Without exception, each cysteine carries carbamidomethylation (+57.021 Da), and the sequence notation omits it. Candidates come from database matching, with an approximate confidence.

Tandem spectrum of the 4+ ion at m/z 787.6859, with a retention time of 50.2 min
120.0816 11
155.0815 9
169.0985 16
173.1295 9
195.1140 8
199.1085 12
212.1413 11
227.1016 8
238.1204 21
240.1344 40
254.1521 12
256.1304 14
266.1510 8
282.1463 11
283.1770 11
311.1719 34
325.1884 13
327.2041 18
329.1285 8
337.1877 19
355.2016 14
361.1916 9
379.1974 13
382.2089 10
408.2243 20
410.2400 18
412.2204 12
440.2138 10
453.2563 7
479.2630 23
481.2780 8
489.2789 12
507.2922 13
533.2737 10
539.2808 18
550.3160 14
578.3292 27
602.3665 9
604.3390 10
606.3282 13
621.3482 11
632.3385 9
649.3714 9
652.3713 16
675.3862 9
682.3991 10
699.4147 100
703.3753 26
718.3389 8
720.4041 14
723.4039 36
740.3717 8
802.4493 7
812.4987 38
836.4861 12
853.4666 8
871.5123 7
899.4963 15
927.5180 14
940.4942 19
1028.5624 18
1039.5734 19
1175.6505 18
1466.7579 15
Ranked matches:
#1 AAPAPAAAVPPPSPGVAPVPTGVFTDIPISNIR | 85%
PTMs: none | Chemical formula: C145H231N37O41 | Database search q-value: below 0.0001 | Protein: Acetyltransferase component of pyruvate dehydrogenase complex (DLAT, A0A5F9C6Y0) | Position in protein: 396-428 | Taxon: Oryctolagus cuniculus | Order taken from the database: A1-P3, A7-V9, P10-V23, F24-T25, S30-R33
Fragment matches: 120.0816: immonium F, 212.1413: a_3, 238.1204: int PTG-H2O, 240.1344: b_3, 254.1521: int PGV, 256.1304: int PTG, 266.1510: int PAP, 282.1463: int PPS, 283.1770: a_4, 311.1719: b_4, 325.1884: int PGVA, 337.1877: int APAP, 379.1974: int PPPS, 408.2243: b_5, 410.2400: int PAAAV, 412.2204: int PISN, 479.2630: b_6, 489.2789: y_4, 507.2922: int PAAAVP, 533.2737: int PPPSPG, 602.3665: y_5, 699.4147: y_6, 720.4041: b_9, 812.4987: y_7, 927.5180: y_8, 1175.6505: y_10

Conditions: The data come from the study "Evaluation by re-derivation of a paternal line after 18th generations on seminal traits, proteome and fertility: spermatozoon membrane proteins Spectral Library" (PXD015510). The analysed material came from Oryctolagus cuniculus cuniculus. Recorded for this sample: strain: paternal line R; material: spermatozoa. Proteolysis: trypsin. Which instrument? TripleTOF 5600.